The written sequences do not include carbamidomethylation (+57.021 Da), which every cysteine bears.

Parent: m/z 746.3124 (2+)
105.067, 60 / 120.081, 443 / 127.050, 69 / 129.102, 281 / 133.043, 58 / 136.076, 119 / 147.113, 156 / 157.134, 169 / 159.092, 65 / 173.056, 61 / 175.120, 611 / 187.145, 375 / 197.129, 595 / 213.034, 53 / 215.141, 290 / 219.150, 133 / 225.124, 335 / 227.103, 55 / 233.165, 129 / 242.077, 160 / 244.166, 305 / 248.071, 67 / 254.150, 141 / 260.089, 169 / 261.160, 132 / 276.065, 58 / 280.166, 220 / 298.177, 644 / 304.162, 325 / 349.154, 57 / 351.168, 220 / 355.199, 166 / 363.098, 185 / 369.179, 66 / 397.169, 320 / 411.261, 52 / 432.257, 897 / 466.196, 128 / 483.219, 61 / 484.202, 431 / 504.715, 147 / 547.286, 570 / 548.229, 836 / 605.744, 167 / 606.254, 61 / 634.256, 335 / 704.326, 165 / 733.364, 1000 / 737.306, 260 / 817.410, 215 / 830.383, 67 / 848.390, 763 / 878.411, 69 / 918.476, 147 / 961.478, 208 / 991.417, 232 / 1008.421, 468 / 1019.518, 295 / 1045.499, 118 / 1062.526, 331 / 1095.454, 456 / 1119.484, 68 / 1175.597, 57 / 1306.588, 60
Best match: [Gln->pyro-Glu]-QLGDSCDWDKER - 0.99
Modified residues: cyclisation to pyroglutamate on the N-terminus
Chemical formula: C61H90N18O24S
Precursor mass error: +0.4 ppm
Bond coverage: 10 of 11
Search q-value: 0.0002
Protein match: Valine--tRNA ligase (valS, Q180A1)
Location: 136-147
Species: Clostridioides difficile
What each peak is:
y5: 733.364
y3: 432.257
y8 2+: 548.229
y6: 848.390
y1: 175.120
a2: 197.129
y4: 547.286
y7: 1008.421
y8: 1095.454
b5: 484.202
b2: 225.124
y10 2+: 634.256
y2: 304.162
b4: 397.169
parent-H2O 2+: 737.306
DSC internal: 363.098
GDS internal: 260.089
y9 2+: 605.744
GDS-H2O internal: 242.077
y7 2+: 504.715
a3: 254.150
b5-H2O: 466.196
SC internal: 248.071
y6-H2O: 830.383
a4: 369.179
imm W: 159.092
GD internal: 173.056
imm C(cam): 133.043
CD internal: 276.065

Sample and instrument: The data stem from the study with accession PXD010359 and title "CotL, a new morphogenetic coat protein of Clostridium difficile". Sample from Clostridioides difficile 630. Experimental condition: strain: 630; material: spores; extract: total spore proteins, urea 8 M. Enzyme used for proteolysis: trypsin. Instrument: Q Exactive HF (fragmentation by HCD).